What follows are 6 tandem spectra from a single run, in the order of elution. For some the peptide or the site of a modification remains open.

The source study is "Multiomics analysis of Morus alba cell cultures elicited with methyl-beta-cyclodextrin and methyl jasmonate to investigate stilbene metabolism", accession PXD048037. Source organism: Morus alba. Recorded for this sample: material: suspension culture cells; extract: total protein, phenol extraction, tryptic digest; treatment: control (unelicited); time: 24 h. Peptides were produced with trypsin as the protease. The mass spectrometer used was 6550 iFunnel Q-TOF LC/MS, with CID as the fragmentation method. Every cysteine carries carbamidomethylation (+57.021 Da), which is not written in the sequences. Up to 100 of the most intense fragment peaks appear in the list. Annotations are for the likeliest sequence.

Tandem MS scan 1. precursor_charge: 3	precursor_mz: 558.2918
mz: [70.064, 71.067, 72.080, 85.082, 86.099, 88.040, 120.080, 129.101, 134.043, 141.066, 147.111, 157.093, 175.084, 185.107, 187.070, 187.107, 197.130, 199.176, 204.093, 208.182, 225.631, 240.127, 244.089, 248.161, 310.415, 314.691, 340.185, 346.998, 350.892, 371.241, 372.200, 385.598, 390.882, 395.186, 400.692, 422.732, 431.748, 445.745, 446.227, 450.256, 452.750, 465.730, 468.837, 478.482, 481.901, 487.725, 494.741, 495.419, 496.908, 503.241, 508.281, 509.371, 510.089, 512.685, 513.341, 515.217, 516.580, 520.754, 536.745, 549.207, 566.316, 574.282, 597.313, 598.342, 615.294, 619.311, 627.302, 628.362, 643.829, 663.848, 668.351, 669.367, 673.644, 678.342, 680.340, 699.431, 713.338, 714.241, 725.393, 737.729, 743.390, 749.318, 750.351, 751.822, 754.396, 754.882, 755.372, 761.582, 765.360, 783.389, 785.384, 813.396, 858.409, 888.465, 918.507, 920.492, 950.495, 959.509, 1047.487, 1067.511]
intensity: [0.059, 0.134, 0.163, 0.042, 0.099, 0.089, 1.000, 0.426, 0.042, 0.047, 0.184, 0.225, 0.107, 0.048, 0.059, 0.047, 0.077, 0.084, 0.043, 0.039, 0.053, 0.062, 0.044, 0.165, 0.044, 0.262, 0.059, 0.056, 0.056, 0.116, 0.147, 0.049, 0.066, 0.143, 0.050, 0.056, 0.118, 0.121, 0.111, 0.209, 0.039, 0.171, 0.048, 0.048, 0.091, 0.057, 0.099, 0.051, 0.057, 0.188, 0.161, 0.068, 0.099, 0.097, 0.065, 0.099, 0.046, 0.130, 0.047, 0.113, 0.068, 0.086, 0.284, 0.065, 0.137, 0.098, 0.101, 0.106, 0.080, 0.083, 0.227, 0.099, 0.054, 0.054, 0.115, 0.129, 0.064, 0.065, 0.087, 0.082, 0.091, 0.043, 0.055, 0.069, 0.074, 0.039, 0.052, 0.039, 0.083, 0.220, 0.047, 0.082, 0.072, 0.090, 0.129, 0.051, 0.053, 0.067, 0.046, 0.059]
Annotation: 147.11 y1 +K | 248.16 y2 +T | 450.26 y4 +TT | 225.63 y4++ | 597.31 y5 +F | 668.35 y6 +A | 783.39 y7 +D | 465.73 y8++ +F | 129.10 b2++ +KK | 513.34 b4 +LE[Methyl] | 628.36 b5 +D | 314.69 b5++ | 743.39 b6 +D | 372.20 b6++ | 503.24 b8++ +FD | 713.34 b12++ | 725.39 b6-H2O | 494.74 b8-NH3++ | 754.88 b13-H2O++ | 755.37 b13-NH3++ | 187.07 int DA | 86.10 immonium L/I | 88.04 immonium D | 120.08 immonium F
Top candidate: KKLE[Methyl]DDFDAFTTTK (weak); else KKLED[Methyl]DFDAFTTTK (very weak); else KK[Methyl]LEDDFDAFTTTK (very weak)
These differ only in where the modification sits.

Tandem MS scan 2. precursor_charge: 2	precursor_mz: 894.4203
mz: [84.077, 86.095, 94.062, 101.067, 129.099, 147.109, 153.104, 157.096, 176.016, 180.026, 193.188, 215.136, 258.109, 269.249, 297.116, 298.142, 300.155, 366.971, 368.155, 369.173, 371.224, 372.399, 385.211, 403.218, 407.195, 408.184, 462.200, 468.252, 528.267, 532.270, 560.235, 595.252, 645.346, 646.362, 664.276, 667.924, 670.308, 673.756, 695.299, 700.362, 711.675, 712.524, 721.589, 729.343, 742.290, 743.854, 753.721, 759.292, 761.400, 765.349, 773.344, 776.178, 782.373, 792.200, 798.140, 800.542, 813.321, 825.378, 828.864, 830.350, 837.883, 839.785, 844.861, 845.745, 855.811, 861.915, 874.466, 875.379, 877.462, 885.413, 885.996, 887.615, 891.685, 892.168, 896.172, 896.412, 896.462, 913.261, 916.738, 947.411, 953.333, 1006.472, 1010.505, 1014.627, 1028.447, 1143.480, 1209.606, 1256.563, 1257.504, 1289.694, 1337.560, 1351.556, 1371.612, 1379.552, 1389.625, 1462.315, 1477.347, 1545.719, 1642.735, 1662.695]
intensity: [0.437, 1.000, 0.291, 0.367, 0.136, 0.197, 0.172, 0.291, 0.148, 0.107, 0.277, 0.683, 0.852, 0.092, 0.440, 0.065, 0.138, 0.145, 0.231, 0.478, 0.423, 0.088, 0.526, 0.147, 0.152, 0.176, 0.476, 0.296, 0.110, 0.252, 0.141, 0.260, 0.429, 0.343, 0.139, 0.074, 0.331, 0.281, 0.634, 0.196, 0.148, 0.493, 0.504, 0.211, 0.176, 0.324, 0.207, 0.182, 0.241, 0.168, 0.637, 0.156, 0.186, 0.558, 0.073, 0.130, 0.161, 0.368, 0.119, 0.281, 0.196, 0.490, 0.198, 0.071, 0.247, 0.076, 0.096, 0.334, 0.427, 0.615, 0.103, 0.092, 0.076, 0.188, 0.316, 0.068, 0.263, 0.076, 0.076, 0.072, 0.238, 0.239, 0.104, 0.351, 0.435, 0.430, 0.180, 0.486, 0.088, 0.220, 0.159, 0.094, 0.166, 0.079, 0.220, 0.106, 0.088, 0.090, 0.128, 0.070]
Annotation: 532.27 y4 | 645.35 y5 +I | 782.37 y6 +D[Cation:Na] | 1389.63 y11 | 695.30 y11++ | 1545.72 y13 +GV | 773.34 y13++ | 837.88 y14++ +E | 300.16 b3 +LEG | 528.27 b5 +VE | 1006.47 b9 | 1143.48 b10 +D[Cation:Na] | 1256.56 b11 +I | 765.35 y6-NH3 | 1371.61 y11-H2O | 828.86 y14-H2O++ | 875.38 b8-H2O | 215.14 a2 | 885.41 precursor-H2O++ | 86.10 immonium L/I
Top candidate: LEGVESYDIDIEQQK with a sodium ion in place of a proton (+21.982 Da); the site is not settled (strong)

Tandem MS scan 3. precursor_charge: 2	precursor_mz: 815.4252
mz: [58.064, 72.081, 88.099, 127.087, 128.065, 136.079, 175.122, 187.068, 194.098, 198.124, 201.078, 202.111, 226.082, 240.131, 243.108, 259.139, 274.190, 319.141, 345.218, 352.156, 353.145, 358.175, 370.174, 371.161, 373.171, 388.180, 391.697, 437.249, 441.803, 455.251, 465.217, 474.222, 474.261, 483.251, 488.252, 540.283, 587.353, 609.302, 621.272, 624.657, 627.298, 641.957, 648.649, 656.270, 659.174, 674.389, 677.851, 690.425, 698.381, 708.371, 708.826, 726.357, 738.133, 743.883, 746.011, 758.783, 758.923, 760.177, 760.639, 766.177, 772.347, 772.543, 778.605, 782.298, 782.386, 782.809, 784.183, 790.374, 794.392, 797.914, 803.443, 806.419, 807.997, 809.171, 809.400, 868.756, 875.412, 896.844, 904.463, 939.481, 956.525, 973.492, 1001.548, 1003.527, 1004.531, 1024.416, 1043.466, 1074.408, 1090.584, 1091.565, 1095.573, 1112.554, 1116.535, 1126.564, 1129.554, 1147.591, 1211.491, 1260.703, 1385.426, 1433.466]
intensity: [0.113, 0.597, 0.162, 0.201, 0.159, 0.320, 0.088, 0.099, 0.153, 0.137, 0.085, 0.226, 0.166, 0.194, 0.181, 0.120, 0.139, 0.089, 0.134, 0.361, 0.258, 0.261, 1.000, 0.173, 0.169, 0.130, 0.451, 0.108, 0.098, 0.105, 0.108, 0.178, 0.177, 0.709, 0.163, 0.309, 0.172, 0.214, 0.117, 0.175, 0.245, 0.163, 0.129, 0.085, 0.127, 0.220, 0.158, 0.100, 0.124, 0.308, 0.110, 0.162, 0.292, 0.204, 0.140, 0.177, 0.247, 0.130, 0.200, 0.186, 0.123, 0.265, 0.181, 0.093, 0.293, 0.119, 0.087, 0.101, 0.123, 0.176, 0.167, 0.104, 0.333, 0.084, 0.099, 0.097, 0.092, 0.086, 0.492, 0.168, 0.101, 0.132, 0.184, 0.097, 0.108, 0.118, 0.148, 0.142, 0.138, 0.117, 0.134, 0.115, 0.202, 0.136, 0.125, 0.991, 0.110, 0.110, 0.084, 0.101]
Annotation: 175.12 y1 +R | 274.19 y2 +V | 345.22 y3 +A | 474.26 y4 +E | 587.35 y5 +I | 674.39 y6 +S | 904.46 y8 +TE | 1003.53 y9 +V | 1090.58 y10 +S | 1147.59 y11 +G | 1260.70 y12 +I | 370.17 b3 +[Formyl]-VNQ | 483.25 b4 +I | 540.28 b5 +G | 627.30 b6 +S | 352.16 b3-H2O | 353.15 b3-NH3 | 609.30 b6-H2O | 708.37 b7-H2O | 809.40 b8-H2O | 806.42 precursor-H2O++ | 72.08 immonium V | 1004.53 y9 iso1
Top candidate: [Formyl]-VNQIGSVTESIEAVR (strong)
PTMs: formylation on the N-terminus; Error: -0.7 ppm; Explained intensity: 37%

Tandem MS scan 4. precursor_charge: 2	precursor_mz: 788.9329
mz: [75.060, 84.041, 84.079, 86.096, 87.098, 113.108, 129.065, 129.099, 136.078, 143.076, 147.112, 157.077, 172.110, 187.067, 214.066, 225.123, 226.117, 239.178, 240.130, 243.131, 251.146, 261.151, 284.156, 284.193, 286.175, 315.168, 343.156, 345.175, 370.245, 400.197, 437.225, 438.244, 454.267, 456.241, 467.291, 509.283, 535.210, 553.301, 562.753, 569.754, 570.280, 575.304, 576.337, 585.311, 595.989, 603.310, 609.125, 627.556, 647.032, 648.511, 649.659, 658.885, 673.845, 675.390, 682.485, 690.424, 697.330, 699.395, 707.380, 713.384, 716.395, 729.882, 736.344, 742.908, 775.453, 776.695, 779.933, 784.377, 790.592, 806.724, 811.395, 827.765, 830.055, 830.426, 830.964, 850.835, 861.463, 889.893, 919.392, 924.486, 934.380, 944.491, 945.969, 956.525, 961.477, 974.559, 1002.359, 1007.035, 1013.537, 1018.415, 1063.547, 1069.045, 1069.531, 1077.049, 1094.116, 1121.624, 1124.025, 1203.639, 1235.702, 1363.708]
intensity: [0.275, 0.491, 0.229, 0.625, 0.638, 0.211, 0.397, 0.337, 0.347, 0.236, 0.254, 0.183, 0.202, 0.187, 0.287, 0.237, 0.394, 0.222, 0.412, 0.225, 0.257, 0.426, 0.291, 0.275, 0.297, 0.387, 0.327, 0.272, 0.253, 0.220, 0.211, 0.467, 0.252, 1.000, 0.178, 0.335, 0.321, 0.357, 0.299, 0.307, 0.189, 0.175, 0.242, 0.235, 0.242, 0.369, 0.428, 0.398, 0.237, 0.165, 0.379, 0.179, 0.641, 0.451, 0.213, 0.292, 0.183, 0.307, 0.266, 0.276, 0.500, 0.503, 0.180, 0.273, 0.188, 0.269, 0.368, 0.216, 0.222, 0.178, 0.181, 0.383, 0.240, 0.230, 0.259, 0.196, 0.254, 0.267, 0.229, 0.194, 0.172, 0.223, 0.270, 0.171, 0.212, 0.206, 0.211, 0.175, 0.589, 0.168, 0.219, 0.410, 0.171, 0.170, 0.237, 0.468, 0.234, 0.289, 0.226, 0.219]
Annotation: none
Top candidate: unidentified

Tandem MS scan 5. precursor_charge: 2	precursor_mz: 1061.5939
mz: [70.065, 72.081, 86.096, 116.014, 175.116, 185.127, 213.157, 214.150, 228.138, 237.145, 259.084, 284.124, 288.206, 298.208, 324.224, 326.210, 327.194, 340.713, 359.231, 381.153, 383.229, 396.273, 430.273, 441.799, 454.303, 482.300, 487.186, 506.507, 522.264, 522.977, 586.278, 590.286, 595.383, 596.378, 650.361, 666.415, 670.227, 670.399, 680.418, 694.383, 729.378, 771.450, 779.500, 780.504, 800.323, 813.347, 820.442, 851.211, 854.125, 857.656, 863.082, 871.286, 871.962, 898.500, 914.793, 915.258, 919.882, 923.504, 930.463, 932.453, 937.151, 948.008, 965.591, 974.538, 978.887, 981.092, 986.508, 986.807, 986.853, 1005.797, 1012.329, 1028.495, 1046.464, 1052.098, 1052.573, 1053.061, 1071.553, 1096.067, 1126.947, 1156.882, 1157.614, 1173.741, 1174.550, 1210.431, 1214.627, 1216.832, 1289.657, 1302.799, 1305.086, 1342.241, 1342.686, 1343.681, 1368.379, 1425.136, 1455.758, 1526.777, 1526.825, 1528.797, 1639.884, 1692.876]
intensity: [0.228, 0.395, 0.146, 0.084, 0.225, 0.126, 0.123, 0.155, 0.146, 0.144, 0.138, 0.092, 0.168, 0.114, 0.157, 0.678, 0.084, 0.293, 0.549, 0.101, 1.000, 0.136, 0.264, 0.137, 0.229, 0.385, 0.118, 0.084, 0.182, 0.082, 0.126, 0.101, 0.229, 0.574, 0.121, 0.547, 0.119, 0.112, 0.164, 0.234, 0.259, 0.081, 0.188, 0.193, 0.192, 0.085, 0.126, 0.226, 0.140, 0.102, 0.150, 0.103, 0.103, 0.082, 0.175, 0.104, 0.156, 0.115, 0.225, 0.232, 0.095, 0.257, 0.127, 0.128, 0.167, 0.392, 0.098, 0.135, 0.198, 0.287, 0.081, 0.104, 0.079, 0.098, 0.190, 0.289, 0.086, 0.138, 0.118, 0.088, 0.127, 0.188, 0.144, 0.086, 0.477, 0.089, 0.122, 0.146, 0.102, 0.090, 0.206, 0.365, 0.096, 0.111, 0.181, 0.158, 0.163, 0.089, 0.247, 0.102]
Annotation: 175.12 y1 +R | 288.21 y2 +L | 430.27 y4 +AA | 680.42 y6 +HI | 923.50 y8 +NE | 1157.61 y10 +SF | 1214.63 y11 +G | 1342.69 y12 +Q | 1455.76 y13 +L | 1526.83 y14 +A | 1639.88 y15 +L | 820.44 y15++ | 898.50 y17++ +GV | 228.14 b2 +[Carbamyl]-AL | 596.38 b6 | 780.50 b8 +AL | 965.59 b10 +QG | 1692.88 b16 | 974.54 b19++ +AAL | 1052.57 precursor-H2O++ | 1053.06 precursor-NH3++ | 381.15 int NEH | 72.08 immonium V | 86.10 immonium L/I
Top candidate: [Carbamyl]-ALVGVLALQGSFNEHIAALR (moderate)

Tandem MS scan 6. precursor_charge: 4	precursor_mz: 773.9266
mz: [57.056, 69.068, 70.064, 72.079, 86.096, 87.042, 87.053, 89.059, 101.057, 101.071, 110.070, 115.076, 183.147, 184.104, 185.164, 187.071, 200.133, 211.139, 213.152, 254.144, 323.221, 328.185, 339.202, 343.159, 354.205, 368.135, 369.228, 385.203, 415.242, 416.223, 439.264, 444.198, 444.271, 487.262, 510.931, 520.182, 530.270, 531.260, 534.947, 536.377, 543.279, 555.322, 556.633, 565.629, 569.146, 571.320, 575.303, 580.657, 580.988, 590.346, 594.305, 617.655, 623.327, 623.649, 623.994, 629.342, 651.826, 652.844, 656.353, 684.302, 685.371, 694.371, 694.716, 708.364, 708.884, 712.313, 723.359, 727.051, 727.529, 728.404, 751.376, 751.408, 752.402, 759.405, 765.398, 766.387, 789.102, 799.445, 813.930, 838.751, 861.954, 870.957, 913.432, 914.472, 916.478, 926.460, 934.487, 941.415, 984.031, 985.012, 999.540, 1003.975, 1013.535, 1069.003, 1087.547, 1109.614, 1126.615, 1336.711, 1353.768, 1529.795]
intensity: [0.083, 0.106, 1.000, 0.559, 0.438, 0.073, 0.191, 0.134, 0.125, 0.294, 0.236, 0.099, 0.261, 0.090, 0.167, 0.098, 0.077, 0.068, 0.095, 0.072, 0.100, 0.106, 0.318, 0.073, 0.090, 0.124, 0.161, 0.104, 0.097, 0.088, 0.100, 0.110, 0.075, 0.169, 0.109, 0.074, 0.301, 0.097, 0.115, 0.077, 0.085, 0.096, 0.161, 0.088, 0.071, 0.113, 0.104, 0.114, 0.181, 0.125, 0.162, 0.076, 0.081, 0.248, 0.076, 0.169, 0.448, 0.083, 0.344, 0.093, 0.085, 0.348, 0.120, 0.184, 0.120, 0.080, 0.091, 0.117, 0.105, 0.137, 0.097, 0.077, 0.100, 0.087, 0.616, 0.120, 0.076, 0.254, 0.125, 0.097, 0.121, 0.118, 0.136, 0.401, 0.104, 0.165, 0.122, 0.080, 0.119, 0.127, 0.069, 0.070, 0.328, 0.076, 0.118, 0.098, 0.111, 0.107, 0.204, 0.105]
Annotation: 416.22 y4 | 530.27 y5 +N | 629.34 y6 +V | 728.40 y7 +V | 799.45 y8 +A | 914.47 y9 +D | 1013.54 y10 +V | 1126.62 y11 +I | 1353.77 y13 +QV | 368.14 b3 +[Formyl]-HAM | 723.36 b6 +EII | 594.31 b10++ | 651.83 b11++ +D | 708.36 b12++ +L | 1529.80 b13 +N | 765.40 b13++ | 813.93 b14++ +P | 934.49 b16++ +IQ | 623.33 b16+++ | 984.03 b17++ +V | 656.35 b17+++ | 789.10 b21+++ | 1109.61 y11-NH3 | 1336.71 y13-NH3 | 861.95 b15-NH3++ | 187.07 int DA | 328.19 int IVD | 339.20 int PIQ | 487.26 int MEII | 70.06 immonium P | 72.08 immonium V | 86.10 immonium L/I | 101.07 immonium Q | 110.07 immonium H
Top candidate: [Formyl]-HAMEIIHLLTDLNPIQVIVDAVVNSGPR (moderate)